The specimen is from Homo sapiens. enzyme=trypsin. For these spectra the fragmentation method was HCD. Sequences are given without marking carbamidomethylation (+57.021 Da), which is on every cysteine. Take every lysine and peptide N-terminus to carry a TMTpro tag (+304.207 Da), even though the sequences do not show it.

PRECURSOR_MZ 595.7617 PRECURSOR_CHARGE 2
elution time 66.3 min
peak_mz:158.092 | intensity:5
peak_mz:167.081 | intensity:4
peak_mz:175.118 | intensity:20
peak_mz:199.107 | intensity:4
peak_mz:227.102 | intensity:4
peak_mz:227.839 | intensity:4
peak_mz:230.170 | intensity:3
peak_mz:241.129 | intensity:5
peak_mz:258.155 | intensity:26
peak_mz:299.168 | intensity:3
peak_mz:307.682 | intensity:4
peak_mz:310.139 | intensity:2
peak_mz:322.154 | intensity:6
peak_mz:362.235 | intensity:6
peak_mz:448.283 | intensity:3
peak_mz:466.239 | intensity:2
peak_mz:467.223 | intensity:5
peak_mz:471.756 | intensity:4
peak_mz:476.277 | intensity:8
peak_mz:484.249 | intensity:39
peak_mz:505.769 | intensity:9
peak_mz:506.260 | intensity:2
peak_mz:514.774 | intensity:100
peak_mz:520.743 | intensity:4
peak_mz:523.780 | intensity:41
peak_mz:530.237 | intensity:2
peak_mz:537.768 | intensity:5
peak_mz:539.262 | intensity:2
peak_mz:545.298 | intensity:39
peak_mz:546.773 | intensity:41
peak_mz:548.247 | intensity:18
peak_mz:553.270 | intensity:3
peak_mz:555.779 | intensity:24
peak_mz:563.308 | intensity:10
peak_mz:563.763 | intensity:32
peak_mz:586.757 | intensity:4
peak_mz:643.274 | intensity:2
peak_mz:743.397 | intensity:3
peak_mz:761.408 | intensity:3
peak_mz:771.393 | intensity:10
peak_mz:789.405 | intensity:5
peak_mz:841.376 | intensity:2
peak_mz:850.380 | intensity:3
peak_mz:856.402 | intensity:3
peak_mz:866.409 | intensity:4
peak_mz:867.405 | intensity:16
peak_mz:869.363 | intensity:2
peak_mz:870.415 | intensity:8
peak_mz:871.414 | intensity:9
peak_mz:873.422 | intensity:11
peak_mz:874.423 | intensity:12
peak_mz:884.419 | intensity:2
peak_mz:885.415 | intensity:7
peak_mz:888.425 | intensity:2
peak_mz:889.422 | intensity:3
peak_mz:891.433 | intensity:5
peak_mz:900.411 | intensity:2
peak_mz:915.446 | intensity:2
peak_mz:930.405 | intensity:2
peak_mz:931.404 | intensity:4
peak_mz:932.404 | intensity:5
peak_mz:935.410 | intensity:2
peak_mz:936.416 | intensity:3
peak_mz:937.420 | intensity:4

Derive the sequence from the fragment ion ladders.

The neutral mass of the precursor (m/z 595.7617, 2+) is 1189.509 Da.

From the C-terminus, the y series, with water plus one proton (19.018) as its origin:
y1 175.118: +156.100 = R
y2 322.154: +147.036 = M(+15.99)
y4 548.247: +226.093 = a gap, perhaps E + P
Last y ion to MH+: 642.27 = an open gap

Beginning at a proton (1.007), read the b ions from the N-terminus:
b1 362.235: +361.228 = G with the terminal +304.21
b2 476.277: +114.042 = N
b3 643.274: +166.997 = S(+79.97)
b5 869.363: +226.089 = a gap, perhaps E + P
Gap between the last b ion and the whole peptide (MH+, less water): 303.14 = a gap, perhaps M(+15.99) + R

These singly charged ions give only part of the sequence: GNS[Phospho](226.089 Da)M[Oxidation]R.

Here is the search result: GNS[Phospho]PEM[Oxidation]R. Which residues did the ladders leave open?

PE weighs 226.095, for the gap of 226.089.
Calculated mass 1189.512 Da; observed 1189.509 Da.

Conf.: 0.99
Labelled peaks:
- y1-NH3, 158.09
- y1, 175.12
- y2-CH4SO, 258.16
- y2, 322.15
- b1, 362.24
- a2, 448.28
- b2, 476.28
- y4-CH4SO, 484.25
- y4-H2O, 530.24
- b3-H3PO4, 545.30
- p-H3PO4++, 546.77
- y4, 548.25
- p-CH4SO++, 563.76
- p-H2O++, 586.76
- b3, 643.27
- b5-H3PO4, 771.39
- a5, 841.38
- b5, 869.36